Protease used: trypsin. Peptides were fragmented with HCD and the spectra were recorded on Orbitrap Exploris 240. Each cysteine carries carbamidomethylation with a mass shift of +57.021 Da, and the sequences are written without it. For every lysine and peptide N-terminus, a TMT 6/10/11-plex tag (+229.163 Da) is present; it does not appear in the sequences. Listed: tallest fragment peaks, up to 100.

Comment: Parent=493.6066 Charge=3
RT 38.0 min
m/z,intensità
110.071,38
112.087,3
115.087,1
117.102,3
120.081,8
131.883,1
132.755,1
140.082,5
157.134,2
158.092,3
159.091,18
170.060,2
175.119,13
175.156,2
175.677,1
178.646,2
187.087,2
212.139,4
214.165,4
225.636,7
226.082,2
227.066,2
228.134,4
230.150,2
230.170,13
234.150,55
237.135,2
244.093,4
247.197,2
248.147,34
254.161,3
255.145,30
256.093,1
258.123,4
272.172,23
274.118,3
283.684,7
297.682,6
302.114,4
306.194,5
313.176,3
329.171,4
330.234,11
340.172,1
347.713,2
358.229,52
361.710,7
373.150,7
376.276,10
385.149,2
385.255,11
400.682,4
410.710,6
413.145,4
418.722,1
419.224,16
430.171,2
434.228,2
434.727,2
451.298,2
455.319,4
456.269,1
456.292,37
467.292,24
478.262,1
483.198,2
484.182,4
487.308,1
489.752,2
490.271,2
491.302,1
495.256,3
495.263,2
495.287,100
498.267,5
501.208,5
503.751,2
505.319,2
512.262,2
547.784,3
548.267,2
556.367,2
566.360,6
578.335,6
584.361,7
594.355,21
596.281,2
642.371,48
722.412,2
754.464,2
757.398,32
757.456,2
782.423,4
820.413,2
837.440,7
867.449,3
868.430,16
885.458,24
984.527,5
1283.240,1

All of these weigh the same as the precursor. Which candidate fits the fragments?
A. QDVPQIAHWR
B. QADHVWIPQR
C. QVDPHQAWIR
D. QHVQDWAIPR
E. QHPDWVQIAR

Candidate D: QHVQDWAIPR. Matched ions (b and y): 3 for A, 2 for B, 2 for C, 19 for D and 6 for E.

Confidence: confident
Interpreted peaks: y1 (175.119) | y2 (272.172) | y3 (385.255) | y4 (456.292) | y5 (642.371) | y6 (757.398) | y7 (885.458) | y8 (984.527) | b1 (358.229) | b2 (495.287) | b2(2+) (248.147) | b3 (594.355) | b3(2+) (297.682) | b4 (722.412) | b4(2+) (361.710) | b5 (837.440) | b5(2+) (419.224) | b6(2+) (512.262) | b7(2+) (547.784) | y1-NH3 (158.092) | y2-H2O (254.161) | y2-NH3 (255.145) | y5-NH3(2+) (313.176) | y7-H2O (867.449) | y7-NH3 (868.430) | y7-H2O(2+) (434.228) | b2-NH3 (478.262) | b5-NH3 (820.413) | b5-NH3(2+) (410.710) | b6-NH3(2+) (503.751) | a1 (330.234) | a2 (467.292) | a3 (566.360) | internal VQ (228.134) | internal HV (237.135) | internal QD (244.093) | internal WA (258.123) | internal DW-CO (274.118) | internal DW (302.114) | internal DWA (373.150) | internal QDW (430.171) | internal QDWA (501.208) | immonium H (110.071) | immonium R-NH3 (112.087) | immonium W (159.091) | whole tag (230.170)